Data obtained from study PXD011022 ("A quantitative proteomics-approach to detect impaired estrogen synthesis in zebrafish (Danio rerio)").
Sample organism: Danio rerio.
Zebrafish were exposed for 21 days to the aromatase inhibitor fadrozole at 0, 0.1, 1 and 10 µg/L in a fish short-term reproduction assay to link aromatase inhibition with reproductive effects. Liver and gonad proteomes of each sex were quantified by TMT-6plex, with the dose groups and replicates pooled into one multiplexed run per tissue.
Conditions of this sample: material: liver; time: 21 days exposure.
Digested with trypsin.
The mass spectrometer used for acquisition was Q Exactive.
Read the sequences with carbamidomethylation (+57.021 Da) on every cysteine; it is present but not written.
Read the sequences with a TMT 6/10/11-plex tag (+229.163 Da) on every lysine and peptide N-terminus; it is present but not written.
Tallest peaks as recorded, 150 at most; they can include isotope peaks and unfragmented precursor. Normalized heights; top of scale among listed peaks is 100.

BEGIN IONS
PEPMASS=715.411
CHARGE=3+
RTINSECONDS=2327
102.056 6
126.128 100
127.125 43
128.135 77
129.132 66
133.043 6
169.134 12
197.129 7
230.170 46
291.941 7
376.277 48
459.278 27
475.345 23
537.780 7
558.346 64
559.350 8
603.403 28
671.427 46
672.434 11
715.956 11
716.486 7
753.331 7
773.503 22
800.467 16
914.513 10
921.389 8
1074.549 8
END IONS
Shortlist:
1) GATVIENCPVTGIQVK | 0.90
Chemical formula: C88[13C]8H164N22[15N]2O28S
Bond coverage: 10 of 15
Protein: Sarcosine dehydrogenase, mitochondrial (sardh, F1Q5K3)
Location: 225-240
Species: Danio rerio
Measured neutral mass: 2143.211 Da
Order not fixed by the main ion series: G1-T3, P9-T11, G12-I13
Labelled peaks: {"102.056": "imm E", "126.128": "tag reporter", "127.125": "tag reporter", "128.135": "tag reporter", "129.132": "tag reporter", "133.043": "imm C(cam)", "169.134": "PV-CO internal", "197.129": "PV internal", "230.170": "whole tag", "376.277": "y1", "459.278": "b3", "475.345": "y2", "558.346": "b4", "559.350": "b4 iso1", "603.403": "y3", "671.427": "b5", "672.434": "b5 iso1", "773.503": "y5", "800.467": "b6", "914.513": "b7", "1074.549": "b8"}